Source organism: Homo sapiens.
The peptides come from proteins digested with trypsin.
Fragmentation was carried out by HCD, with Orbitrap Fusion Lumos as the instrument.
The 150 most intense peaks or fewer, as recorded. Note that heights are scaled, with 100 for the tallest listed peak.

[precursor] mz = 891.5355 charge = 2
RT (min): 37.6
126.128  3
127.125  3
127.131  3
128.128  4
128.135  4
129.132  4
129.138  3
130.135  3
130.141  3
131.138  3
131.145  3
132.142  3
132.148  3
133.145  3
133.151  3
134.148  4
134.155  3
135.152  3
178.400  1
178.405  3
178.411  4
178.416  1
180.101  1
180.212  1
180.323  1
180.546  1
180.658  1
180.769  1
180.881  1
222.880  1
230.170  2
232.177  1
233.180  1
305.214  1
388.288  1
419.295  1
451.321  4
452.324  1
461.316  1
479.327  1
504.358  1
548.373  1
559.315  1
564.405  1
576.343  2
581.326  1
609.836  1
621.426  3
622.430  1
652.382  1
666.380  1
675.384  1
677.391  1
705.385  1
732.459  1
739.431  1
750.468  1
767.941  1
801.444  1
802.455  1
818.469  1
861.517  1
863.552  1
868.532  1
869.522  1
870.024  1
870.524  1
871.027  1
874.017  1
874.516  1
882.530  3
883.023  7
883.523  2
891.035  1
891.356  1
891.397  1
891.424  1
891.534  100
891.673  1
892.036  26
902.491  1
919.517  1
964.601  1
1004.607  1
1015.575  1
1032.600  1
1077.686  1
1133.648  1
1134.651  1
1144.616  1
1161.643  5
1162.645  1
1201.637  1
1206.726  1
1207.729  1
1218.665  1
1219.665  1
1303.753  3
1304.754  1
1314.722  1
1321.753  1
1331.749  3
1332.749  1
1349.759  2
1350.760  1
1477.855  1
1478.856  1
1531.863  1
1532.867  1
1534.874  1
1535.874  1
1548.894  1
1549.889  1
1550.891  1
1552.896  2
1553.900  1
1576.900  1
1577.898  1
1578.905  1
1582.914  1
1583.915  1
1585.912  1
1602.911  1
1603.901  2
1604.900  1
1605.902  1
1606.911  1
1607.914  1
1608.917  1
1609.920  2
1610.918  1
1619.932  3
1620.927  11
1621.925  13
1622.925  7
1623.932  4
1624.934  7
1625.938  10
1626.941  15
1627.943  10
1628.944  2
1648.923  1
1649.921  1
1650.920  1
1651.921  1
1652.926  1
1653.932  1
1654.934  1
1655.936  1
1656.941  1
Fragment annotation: 891.534 (p++); 892.036 (p++ isotope); 883.023 (p-NH3++); 1161.643 (b7+); 134.148 (reporter); 129.132 (reporter); 128.135 (reporter); 451.321 (y1+); 128.128 (reporter); 127.125 (reporter); 134.155 (reporter); 131.138 (reporter); 132.148 (reporter); 127.131 (reporter); 132.142 (reporter); 129.138 (reporter); 131.145 (reporter); 135.152 (reporter); 133.145 (reporter); 133.151 (reporter); 130.135 (reporter); 130.141 (reporter); 621.426 (y3+); 1303.753 (y9-H2O+); 882.530 (p-H2O++); 1331.749 (b9+); 126.128 (reporter); 576.343 (b2+); 883.523 (p-NH3++ isotope); 705.385 (b3+); 1206.726 (y8+); 1218.665 (b8+); 461.316 (b1+); 1077.686 (y7+); 1162.645 (b7+ isotope); 750.468 (y4+); 1332.749 (b9+ isotope); 305.214 (cleaved tag); 1032.600 (b6+); 863.552 (y5+); 1321.753 (y9+); 1133.648 (a7+); 1304.754 (y9-H2O+ isotope); 964.601 (y6+); 919.517 (b5+); 1144.616 (b7-NH3+); 1004.607 (a6+); 564.405 (y2+); 1314.722 (b9-NH3+); 609.836 (b8++); 1015.575 (b6-NH3+); 559.315 (b2-NH3+); 1201.637 (b8-NH3+); 677.391 (a3+); 818.469 (b4+); 581.326 (b7++); 1219.665 (b8+ isotope); 1207.729 (y8+ isotope); 902.491 (b5-NH3+); 666.380 (b9++); 801.444 (b4-NH3+); 622.430 (y3+ isotope); 802.455 (b4-NH3+ isotope); 652.382 (y9-H2O++); 452.324 (y1+ isotope); 1134.651 (a7+ isotope); 732.459 (y4-H2O+)
Sequence: (tmtpro)-RDELTLEGIK(tmtpro)
Chance of being right: 99%
Modifications: a TMTpro tag on the N-terminus and a TMTpro tag on K10 | Calculated monoisotopic mass: 1781.0544 Da | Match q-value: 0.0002 | Protein match: Eukaryotic initiation factor 4A-III (EIF4A3, P38919) | Protein positions: 243-252 | Organism: Homo sapiens